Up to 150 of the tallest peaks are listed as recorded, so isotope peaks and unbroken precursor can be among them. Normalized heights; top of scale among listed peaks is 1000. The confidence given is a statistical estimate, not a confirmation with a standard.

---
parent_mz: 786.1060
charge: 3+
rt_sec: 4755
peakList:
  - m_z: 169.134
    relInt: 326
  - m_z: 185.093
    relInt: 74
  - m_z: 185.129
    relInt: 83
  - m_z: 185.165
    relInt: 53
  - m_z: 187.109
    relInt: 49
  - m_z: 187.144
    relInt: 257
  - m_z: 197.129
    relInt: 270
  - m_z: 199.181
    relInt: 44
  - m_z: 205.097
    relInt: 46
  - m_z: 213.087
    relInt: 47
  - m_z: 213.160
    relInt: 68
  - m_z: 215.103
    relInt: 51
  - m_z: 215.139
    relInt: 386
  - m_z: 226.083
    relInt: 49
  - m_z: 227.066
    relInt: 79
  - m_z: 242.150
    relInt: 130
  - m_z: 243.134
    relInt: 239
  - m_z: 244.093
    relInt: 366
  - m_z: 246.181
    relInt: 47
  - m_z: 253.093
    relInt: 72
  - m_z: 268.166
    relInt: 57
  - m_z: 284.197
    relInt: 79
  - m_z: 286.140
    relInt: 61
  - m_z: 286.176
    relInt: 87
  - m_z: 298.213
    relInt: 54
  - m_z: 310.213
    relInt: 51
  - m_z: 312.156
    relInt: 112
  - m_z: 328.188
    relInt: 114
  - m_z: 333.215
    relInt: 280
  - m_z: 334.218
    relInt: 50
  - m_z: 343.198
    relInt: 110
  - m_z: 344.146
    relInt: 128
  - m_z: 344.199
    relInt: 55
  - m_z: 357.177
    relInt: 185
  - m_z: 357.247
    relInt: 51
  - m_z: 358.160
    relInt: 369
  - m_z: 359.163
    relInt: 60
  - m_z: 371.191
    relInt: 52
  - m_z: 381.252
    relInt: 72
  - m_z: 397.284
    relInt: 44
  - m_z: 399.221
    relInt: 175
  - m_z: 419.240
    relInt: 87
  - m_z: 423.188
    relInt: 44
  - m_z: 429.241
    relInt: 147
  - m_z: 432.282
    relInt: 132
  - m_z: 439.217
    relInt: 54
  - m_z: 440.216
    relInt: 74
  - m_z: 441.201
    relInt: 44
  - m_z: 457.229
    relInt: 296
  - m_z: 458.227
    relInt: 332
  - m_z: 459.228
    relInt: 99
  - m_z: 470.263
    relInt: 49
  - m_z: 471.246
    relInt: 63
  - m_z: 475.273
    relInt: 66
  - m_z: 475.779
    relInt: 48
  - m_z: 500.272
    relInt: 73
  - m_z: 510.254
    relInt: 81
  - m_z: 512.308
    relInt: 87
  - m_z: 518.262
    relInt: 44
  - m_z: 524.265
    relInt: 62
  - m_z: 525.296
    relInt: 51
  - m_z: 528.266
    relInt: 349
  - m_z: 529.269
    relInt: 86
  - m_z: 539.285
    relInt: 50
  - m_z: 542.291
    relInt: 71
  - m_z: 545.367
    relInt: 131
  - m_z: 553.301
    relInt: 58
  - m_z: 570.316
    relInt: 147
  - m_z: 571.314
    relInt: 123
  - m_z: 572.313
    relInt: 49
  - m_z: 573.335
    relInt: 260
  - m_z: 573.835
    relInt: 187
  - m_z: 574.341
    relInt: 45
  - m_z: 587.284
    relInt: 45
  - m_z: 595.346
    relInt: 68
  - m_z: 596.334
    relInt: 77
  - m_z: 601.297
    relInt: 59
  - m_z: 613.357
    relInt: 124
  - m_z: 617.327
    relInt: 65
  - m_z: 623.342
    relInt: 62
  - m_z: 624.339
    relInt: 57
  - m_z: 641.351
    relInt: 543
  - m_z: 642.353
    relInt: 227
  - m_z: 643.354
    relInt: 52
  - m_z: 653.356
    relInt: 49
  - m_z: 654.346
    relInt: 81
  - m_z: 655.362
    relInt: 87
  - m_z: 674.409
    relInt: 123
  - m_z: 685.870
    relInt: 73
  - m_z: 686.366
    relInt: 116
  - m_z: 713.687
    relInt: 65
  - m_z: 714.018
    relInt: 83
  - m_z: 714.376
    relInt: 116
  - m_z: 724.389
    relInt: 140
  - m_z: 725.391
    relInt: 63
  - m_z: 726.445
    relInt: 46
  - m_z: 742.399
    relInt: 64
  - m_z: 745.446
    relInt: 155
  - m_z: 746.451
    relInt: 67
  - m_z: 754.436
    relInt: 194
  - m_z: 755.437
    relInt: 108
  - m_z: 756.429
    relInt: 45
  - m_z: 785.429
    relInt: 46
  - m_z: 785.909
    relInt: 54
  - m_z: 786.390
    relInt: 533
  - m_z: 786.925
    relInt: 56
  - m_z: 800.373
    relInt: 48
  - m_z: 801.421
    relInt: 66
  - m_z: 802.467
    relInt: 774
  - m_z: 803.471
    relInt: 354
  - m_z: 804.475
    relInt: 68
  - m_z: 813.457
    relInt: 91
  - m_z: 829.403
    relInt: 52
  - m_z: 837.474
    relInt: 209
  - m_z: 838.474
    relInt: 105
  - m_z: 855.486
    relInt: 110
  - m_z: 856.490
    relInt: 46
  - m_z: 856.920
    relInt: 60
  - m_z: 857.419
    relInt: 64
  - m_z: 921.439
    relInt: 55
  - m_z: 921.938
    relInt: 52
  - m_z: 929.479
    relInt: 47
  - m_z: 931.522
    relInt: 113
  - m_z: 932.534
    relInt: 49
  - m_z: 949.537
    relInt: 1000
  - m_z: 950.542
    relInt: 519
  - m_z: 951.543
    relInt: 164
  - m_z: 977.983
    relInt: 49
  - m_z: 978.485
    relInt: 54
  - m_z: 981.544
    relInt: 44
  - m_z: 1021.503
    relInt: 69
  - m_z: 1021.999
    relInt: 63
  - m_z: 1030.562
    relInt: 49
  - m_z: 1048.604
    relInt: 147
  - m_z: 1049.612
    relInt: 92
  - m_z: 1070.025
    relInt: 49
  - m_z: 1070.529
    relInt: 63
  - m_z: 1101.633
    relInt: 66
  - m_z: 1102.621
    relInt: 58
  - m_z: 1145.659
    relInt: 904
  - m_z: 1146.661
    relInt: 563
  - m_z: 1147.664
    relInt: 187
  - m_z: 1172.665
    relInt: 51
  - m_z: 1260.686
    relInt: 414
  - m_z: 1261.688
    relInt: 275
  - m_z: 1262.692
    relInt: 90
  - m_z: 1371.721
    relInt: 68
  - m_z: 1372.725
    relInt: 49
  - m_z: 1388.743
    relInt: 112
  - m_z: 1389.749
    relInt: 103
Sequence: IEDVLAITLQDPVFGAELVSVK (confidence 99%)
Chemical formula: C108H178N24O34; Calculated mass: 2355.2937 Da; Backbone bonds with an ion: 19 of 21; Precursor neutral mass: 2355.296 Da; Order taken from the database: I1-E2, V21-K22
Peak annotations:
int PV-CO 169.134
int DP-CO 185.093
int LA 185.129
int VL-CO 185.165
int VS 187.109
int PV 197.129
int FG 205.097
int DP 213.087
int VL 213.160
int DV 215.103
a2+ 215.139
int LQ 242.150
b2+ 243.134
int QD 244.093
y2+ 246.181
int AIT-H2O 268.166
int VLA 284.197
int AIT 286.176
int LAI 298.213
int DPV 312.156
int DVL 328.188
y3+ 333.215
y3+ M+1 334.218
int TLQ 343.198
int EDV 344.146
int PVF 344.199
int LQD 357.177
b3+ 358.160
b3+ M+1 359.163
int GAEL 371.191
int VLAI 397.284
int DVLA 399.221
a4+ 429.241
y4+ 432.282
b4-H2O+ 439.217
int QDPV 440.216
b4+ 457.229
int TLQD 458.227
int DPVF 459.228
y9++ 475.273
y9++ M+1 475.779
y5+ 545.367
b5+ 570.316
y11++ 573.335
y11++ M+1 573.835
y11++ M+2 574.341
int PVFGAE 601.297
a6+ 613.357
b6-H2O+ 623.342
b6+ 641.351
b6+ M+1 642.353
b6+ M+2 643.354
y6+ 674.409
y13-H2O++ 685.870
y13-NH3++ 686.366
a7+ 726.445
y7+ 745.446
y7+ M+1 746.451
b7+ 754.436
b7+ M+1 755.437
b7+ M+2 756.429
y8+ 802.467
y8+ M+1 803.471
y8+ M+2 804.475
b8-H2O+ 837.474
b8-H2O+ M+1 838.474
b8+ 855.486
b8+ M+1 856.490
y9-H2O+ 931.522
y9-H2O+ M+1 932.534
y9+ 949.537
y9+ M+1 950.542
y9+ M+2 951.543
y10+ 1048.604
y10+ M+1 1049.612
y11+ 1145.659
y11+ M+1 1146.661
y11+ M+2 1147.664
y12+ 1260.686
y12+ M+1 1261.688
y12+ M+2 1262.692
y13-NH3+ 1371.721
y13-NH3+ M+1 1372.725
y13+ 1388.743
y13+ M+1 1389.749

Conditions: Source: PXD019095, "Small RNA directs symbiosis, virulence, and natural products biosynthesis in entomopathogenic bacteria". The sample under study is from Photorhabdus laumondii. Peptides were produced with trypsin as the protease. The spectra were recorded on Q Exactive.